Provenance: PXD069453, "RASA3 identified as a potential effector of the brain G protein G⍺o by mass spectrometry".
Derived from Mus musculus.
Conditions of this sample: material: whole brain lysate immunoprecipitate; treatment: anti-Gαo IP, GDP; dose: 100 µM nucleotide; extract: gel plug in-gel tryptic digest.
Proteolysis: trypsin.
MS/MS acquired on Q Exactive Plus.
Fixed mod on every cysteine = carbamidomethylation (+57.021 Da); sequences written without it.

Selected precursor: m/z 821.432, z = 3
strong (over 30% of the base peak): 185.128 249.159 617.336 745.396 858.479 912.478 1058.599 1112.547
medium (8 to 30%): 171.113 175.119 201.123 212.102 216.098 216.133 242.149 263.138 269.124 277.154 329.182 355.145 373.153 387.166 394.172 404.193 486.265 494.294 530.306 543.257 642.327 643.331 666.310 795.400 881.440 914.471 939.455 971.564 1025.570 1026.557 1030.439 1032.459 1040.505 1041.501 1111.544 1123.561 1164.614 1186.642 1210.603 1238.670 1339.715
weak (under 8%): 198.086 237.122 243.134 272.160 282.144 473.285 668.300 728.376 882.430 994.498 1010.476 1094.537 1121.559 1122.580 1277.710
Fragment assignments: 249.159: a2, 277.154: b2, 329.182: ITN internal, 486.265: y4, 795.400: b6, 912.478: y8, 1010.476: b8, 1025.570: y9, 1123.561: b9, 1238.670: y11, 1339.715: y12
Best hit: YLEEFITNITNVLPETVHTTK - 90%
Modifications: none
Elemental formula: C112H176N26O36
Matched intensity: 24%
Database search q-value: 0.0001
Protein match: Exocyst complex component 6B (Exoc6b, A6H5Z3)
Residues: 571-591
Neutral mass: 2461.274 Da
Stretches of unproven order: Y1-L2, E3-I6, T7-N8, N11-V12, P14-V17, H18-K21